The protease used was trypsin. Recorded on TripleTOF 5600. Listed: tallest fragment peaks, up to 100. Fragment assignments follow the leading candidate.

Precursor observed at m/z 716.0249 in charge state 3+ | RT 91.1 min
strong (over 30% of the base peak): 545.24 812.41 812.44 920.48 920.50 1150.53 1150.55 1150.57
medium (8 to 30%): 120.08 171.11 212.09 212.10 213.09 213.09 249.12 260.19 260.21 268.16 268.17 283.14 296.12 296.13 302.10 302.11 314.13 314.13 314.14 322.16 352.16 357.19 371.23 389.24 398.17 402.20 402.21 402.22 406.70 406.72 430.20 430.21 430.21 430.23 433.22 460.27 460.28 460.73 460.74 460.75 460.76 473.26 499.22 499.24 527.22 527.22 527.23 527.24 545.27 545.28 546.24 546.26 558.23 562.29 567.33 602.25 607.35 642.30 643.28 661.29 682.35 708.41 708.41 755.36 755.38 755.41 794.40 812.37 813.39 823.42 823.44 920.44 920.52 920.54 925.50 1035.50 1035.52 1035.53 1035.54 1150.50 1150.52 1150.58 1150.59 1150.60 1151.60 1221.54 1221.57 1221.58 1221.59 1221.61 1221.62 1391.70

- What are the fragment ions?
  260.19 is y2; 389.24 is y3; 460.27 is y4; 607.35 is y5; 823.42 is y7; 920.48 is y8; 460.74 is y8^2; 1035.50 is y9; 1150.52 is y10; 1221.57 is y11; 1391.70 is y13; 212.10 is b3; 283.14 is b4; 430.21 is b5; 545.24 is b6; 642.30 is b7; 755.36 is b8; 812.41 is b9; 371.23 is y3-H2O; 527.22 is b6-H2O; 402.21 is a5; 268.17 is PLG internal; 302.10 is ADD internal; 120.08 is imm F

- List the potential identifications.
  1. PGGAFDPLGLADDPDTFAELK | firm, 99%

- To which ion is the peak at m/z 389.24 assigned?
  The ion observed at m/z 389.24 is y3. It represents the last 3 residues (ELK), charge 1+.